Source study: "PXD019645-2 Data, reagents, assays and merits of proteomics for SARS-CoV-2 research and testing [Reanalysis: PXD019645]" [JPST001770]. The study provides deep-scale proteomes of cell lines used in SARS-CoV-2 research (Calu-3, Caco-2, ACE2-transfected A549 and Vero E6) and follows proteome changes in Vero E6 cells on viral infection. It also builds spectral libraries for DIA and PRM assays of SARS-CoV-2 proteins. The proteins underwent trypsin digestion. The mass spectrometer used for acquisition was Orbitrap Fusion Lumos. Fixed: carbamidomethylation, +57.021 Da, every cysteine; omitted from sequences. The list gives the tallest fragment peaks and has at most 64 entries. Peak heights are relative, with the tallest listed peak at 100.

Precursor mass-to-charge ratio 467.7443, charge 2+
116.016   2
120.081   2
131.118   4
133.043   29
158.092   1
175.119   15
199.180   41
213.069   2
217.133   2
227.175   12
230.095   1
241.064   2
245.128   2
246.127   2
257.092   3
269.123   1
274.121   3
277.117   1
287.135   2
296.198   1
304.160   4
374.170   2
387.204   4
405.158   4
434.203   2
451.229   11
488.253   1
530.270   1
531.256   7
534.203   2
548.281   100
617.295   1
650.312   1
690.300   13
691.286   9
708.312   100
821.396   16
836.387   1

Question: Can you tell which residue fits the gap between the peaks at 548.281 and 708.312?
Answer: Observed difference: 160.031. Matching residue: cysteine (C) with carbamidomethylation. Residue mass: 160.031.

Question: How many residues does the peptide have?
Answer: Residue count: 7.

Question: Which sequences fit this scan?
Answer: LLCPFER - almost certain

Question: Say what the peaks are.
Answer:
y1 175.12
y2 304.16
y3 451.23
y4 548.28
y5 708.31
y6 821.40
b2 227.18
b3 387.20
y1-NH3 158.09
y2-NH3 287.14
y3-NH3 434.20
y4-H2O 530.27
y4-NH3 531.26
y5-H2O 690.30
y5-NH3 691.29
a2 199.18
PF-CO internal 217.13
PF internal 245.13
LC-CO internal 246.13
LC internal 274.12
FE internal 277.12
PFE internal 374.17
CPF internal 405.16
CPFE internal 534.20
immonium F 120.08
immonium C(cam) 133.04

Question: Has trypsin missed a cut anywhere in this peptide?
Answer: It has none.